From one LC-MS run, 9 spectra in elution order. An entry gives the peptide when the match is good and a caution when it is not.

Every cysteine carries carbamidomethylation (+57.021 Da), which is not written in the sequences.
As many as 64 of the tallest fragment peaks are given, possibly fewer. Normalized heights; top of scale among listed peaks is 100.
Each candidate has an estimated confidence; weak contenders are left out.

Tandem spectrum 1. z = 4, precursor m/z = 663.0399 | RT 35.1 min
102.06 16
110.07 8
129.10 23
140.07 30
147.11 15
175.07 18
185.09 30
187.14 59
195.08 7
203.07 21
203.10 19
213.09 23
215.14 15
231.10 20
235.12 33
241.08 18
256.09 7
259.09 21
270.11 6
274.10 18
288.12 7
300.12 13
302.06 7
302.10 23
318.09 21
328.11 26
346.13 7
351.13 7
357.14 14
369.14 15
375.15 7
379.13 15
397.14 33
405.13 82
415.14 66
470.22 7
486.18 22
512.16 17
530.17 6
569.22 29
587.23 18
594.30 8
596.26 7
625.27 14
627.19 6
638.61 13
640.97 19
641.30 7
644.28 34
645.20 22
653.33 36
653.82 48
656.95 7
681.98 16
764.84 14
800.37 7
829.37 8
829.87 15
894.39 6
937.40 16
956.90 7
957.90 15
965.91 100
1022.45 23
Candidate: ETSDATLGSEENQQDKDHQCLDK picked at isotope +1, 90%
Ions assigned: 965.91 = y16 2+, 415.14 = b4-H2O, 644.28 = y16 3+, 328.11 = internal SEE-H2O, 129.10 = y1-H2O, 1022.45 = y17 2+, 213.09 = b2-H2O, 486.18 = b5-H2O, 231.10 = b2, 203.10 = a2, 587.23 = b6-H2O, 274.10 = internal SDA, 102.06 = a1, 681.98 = y17 3+, 937.40 = y15 2+, 147.11 = y1, 829.87 = y13 2+ isotope, 625.27 = y15 3+, 764.84 = y12 2+, 300.12 = b3-H2O, 829.37 = y13 2+, 110.07 = imm. H, 800.37 = y6, 596.26 = y14 3+, 288.12 = internal DAT, 346.13 = internal SEE, 256.09 = internal SDA-H2O, 375.15 = internal TSDA, 956.90 = y16-H2O 2+, 270.11 = internal DAT-H2O

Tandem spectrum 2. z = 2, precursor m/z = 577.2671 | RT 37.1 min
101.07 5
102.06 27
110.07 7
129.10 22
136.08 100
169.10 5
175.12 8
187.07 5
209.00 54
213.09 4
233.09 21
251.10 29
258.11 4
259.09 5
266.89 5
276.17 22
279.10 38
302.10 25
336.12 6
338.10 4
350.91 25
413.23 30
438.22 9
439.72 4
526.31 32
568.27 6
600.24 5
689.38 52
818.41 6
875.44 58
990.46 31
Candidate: YN(deam)GEYLHTR, 99%
Ions assigned: 136.08 = imm. Y, 875.44 = y7, 689.38 = y5, 279.10 = b2, 526.31 = y4, 990.46 = y8, 413.23 = y3, 251.10 = a2, 102.06 = imm. E, 276.17 = y2, 438.22 = y7 2+, 175.12 = y1, 110.07 = imm. H, 336.12 = b3, 818.41 = y6, 568.27 = precursor-H2O 2+, 187.07 = internal GE

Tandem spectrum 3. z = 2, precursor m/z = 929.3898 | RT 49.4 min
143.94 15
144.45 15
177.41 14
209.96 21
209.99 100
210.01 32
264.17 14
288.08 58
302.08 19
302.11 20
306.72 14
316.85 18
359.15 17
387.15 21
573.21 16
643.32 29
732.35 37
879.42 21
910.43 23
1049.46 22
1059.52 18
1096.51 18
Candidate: DDGVDATSESFPNSTGEK picked at isotope +2, 90%
Ions assigned: 288.08 = b3, 732.35 = y7, 387.15 = b4, 879.42 = y8, 359.15 = a4, 573.21 = b6

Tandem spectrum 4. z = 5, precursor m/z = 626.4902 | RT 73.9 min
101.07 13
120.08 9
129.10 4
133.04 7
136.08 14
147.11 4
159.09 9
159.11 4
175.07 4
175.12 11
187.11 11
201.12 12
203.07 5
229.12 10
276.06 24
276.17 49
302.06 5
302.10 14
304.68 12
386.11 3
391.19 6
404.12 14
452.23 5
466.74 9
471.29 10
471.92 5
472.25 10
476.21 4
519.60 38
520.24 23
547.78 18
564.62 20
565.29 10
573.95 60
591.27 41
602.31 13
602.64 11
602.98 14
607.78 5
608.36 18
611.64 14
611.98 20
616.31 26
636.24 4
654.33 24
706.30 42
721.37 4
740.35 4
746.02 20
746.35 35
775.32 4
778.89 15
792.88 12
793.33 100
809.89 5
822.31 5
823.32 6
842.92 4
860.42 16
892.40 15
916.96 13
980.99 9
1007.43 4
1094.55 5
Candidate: RPRPTWNADHPIDYIQCDVSDAEDTR picked at isotope +1, 98%
Ions assigned: 793.33 = y7, 573.95 = b14 3+, 276.17 = y2, 706.30 = y6, 591.27 = y5, 519.60 = b13 3+, 746.35 = b18 3+ isotope, 616.31 = b10 2+, 276.06 = internal CD, 654.33 = b16 3+, 520.24 = y4, 611.98 = b15 3+ isotope, 746.02 = b18 3+, 547.78 = b9 2+, 608.36 = b5, 860.42 = b14 2+, 892.40 = y8, 778.89 = b13 2+, 136.08 = imm. Y, 611.64 = b15 3+, 404.12 = internal QCD, 101.07 = imm. Q, 916.96 = b15 2+, 201.12 = internal ID-CO, 175.12 = y1, 187.11 = internal VS, 229.12 = internal ID, 159.09 = imm. W, 980.99 = b16 2+, 133.04 = imm. C(cam), 391.19 = y3, 203.07 = internal SD, 1094.55 = b9, 721.37 = b12 2+, 1007.43 = y9, 775.32 = y7-H2O, 175.07 = internal SD-CO, 159.11 = internal VS-CO

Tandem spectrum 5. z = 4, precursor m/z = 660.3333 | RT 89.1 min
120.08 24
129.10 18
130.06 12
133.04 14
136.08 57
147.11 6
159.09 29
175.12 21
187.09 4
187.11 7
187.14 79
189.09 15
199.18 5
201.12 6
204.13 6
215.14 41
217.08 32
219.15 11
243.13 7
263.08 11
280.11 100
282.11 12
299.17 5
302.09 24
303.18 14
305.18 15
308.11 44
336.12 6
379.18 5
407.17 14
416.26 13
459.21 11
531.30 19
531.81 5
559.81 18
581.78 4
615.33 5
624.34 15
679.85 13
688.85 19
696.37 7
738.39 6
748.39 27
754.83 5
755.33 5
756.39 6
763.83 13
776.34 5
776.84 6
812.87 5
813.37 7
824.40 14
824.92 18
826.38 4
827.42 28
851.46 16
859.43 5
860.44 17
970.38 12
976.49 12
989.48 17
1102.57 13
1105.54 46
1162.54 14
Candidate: LLNHFMAYGDVEEGPLGFDKVTGK picked at isotope +1, 99%
Ions assigned: 136.08 = imm. Y, 827.42 = b7, 120.08 = imm. F, 688.85 = y13 2+, 531.30 = y10 2+, 129.10 = y1-H2O, 559.81 = y11 2+, 851.46 = y8, 624.34 = y12 2+, 305.18 = y3, 1162.54 = b10, 824.40 = y16 2+, 679.85 = y13-H2O 2+, 187.11 = y2-NH3, 204.13 = y2, 336.12 = internal YGD, 756.39 = b6, 147.11 = y1, 738.39 = y14 2+, 199.18 = a2, 615.33 = y12-H2O 2+, 581.78 = b10 2+

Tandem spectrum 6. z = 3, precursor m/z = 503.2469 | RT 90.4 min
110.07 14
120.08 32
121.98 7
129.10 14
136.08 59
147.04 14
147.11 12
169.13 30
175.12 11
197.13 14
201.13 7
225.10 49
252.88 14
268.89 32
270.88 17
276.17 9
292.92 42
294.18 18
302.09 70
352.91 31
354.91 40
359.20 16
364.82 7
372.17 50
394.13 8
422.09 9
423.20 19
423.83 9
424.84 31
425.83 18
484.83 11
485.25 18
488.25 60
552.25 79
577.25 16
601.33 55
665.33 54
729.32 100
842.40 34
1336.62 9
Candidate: SHFLEDILEM(ox)TR picked at isotope +1, 99%
Ions assigned: 729.32 = b6, 552.25 = y4, 488.25 = y4-CH4SO, 601.33 = y5-CH4SO, 665.33 = y5, 372.17 = b3, 225.10 = b2, 842.40 = b7, 120.08 = imm. F, 423.20 = y3, 485.25 = b4, 359.20 = y3-CH4SO, 110.07 = imm. H, 175.12 = y1, 276.17 = y2

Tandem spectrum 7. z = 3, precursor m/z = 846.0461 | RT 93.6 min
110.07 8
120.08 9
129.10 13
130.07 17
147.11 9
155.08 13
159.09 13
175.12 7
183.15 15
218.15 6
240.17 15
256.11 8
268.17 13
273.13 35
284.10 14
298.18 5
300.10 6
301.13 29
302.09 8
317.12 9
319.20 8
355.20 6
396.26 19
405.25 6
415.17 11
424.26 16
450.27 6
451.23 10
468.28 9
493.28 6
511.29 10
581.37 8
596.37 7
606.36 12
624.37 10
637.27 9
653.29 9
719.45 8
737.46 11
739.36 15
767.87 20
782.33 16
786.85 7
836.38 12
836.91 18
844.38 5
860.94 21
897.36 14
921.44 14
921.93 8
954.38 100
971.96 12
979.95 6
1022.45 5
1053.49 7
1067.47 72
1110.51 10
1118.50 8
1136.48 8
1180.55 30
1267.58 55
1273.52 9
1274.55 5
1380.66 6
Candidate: NW(ox)NYTGLVDAIHNGEGNCWTAK, 55%
Ions assigned: 921.44 = y17 2+, 129.10 = y1-H2O, 159.09 = imm. W, 971.96 = y18 2+, 836.38 = y7, 1110.51 = y20 2+, 147.11 = y1, 317.12 = b2, 637.27 = y11 2+, 1273.52 = y11, 1136.48 = y10, 110.07 = imm. H, 319.20 = y3, 786.85 = y14 2+, 1053.49 = y19 2+, 218.15 = y2, 300.10 = b2-NH3, 1022.45 = y9

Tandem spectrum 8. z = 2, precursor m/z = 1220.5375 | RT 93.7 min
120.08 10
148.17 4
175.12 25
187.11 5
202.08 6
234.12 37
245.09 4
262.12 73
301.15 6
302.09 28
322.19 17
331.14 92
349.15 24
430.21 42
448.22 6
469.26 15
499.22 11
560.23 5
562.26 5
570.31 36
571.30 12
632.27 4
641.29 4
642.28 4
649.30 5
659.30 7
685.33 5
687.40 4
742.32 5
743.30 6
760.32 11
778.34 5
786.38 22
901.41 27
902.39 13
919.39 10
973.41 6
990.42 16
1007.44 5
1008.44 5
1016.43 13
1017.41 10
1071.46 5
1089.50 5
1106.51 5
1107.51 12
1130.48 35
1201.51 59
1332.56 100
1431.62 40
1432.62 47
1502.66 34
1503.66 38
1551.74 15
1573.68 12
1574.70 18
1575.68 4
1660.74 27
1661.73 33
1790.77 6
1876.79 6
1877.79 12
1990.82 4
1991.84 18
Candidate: NFSVNSESAAVMANDDTDTFFR picked at isotope +2, 99%
Ions assigned: 1332.56 = y11, 331.14 = b3-H2O, 262.12 = b2, 1201.51 = y10, 1432.62 = y12 isotope, 430.21 = b4-H2O, 1431.62 = y12, 1503.66 = y13 isotope, 234.12 = a2, 570.31 = y4, 1130.48 = y9, 1502.66 = y13, 1661.73 = y15 isotope, 1660.74 = y15, 901.41 = y7, 175.12 = y1, 349.15 = b3, 786.38 = y6, 322.19 = y2, 990.42 = b10-NH3, 469.26 = y3, 1016.43 = y8, 1877.79 = y17 isotope, 1107.51 = b11 isotope, 1573.68 = y14, 760.32 = b7-H2O, 919.39 = b9-NH3, 120.08 = imm. F, 743.30 = y13-NH3 2+, 202.08 = internal NS, 448.22 = b4, 1876.79 = y17, 301.15 = internal SVN, 1008.44 = b10 isotope, 562.26 = b5, 1007.44 = b10, 1106.51 = b11, 685.33 = y5, 187.11 = internal SV, 778.34 = b7, 1089.50 = b11-NH3, 649.30 = b6, 632.27 = b6-NH3, 1990.82 = y18, 245.09 = b2-NH3

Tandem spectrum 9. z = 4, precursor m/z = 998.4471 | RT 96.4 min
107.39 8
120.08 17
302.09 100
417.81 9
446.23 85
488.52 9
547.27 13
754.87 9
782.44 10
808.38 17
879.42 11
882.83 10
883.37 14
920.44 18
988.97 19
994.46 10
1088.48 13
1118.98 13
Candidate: MAIEHADDPGKCPEPLTTPDPVMGGFCAWNFTPSDK picked at isotope +2, 60%
Ions assigned: 446.23 = y4, 808.38 = y7, 120.08 = imm. F, 883.37 = b8, 1088.48 = b20 2+, 547.27 = y5, 994.46 = y8

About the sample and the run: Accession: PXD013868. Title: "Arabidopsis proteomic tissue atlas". Organism of origin: Arabidopsis thaliana. The proteins underwent trypsin digestion. Tandem mass spectra were obtained on Q Exactive HF by means of HCD fragmentation.